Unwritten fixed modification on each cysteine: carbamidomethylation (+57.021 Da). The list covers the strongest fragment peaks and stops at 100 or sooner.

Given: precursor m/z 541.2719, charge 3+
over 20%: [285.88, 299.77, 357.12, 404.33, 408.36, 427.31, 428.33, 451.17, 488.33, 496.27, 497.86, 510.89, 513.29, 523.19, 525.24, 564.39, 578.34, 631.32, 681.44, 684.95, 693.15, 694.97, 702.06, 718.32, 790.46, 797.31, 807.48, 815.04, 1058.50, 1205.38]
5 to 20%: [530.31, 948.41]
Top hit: SNGQMLAINEIFER
Conf.: 90%
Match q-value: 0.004 | Neutral mass: 1620.794 Da | Residues whose order the peaks leave open: S1-L6, A7-I8, F12-R14
Explained peaks:
404.33: y6(2+)
408.36: b8(2+)
451.17: y3
496.27: y8(2+)
564.39: y4
631.32: b6
693.15: y5
797.31: b8-H2O
807.48: y6
1058.50: b10

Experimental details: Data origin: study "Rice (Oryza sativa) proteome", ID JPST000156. Sample organism: Oryza sativa. Digestion of the proteins employed trypsin. What were the spectra measured on? LTQ Orbitrap. Low-resolution MS/MS; allow 0.5 m/z on fragment masses.